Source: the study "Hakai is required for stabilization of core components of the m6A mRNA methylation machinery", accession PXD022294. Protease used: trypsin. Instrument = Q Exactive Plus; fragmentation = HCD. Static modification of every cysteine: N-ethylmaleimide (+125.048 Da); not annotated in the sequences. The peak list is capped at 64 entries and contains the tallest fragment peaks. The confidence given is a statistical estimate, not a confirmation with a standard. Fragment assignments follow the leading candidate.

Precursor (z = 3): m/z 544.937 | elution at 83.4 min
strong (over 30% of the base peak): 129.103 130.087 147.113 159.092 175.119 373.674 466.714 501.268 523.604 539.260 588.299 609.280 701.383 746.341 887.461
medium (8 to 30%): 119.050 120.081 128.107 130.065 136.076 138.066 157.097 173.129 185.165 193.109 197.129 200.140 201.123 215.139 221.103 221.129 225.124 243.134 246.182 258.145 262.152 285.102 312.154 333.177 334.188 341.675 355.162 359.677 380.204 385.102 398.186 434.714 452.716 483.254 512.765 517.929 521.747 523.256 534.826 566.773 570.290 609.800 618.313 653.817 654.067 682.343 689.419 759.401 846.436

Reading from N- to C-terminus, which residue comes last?
K, that is, lysine.

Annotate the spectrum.
147.113 [y1 +K]; 333.177 [y3 +GE]; 501.268 [y5 +PA]; 588.299 [y6 +S]; 701.383 [y7 +L]; 887.461 [y8 +W]; 512.765 [y9++ +H]; 618.313 [y11++ +PN]; 285.102 [b2 +HM(+15.99)]; 398.186 [b3 +I]; 609.280 [b5 +PN]; 746.341 [b6 +H]; 373.674 [b6++]; 466.714 [b7++ +W]; 523.256 [b8++ +L]; 566.773 [b9++ +S]; 129.103 [y1-H2O]; 130.087 [y1-NH3]; 258.145 [y2-H2O]; 483.254 [y5-H2O]; 570.290 [y6-H2O]; 609.800 [y11-NH3++]; 221.103 [b2-CH4SO]; 334.188 [b3-CH4SO]; 682.343 [b6-CH4SO]; 523.604 [precursor-CH4SO+++]; 539.260 [precursor-NH3+++]; 173.129 [LS-CO internal]; 201.123 [LS internal]; 355.162 [PAGE internal]; 159.092 [imm(W)]

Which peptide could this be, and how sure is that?
HM(+15.99)IPNHWLSPAGEK
Conf.: 99%

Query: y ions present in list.
y1, y3, y5, y6, y7, y8, y9 and y11.

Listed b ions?
b2, b3, b5, b6, b7, b8 and b9.

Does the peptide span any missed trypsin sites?
Count: 0.

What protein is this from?
DNA-directed RNA polymerase I subunit RPA2 (Polr1B, P20028), residues 57 to 70.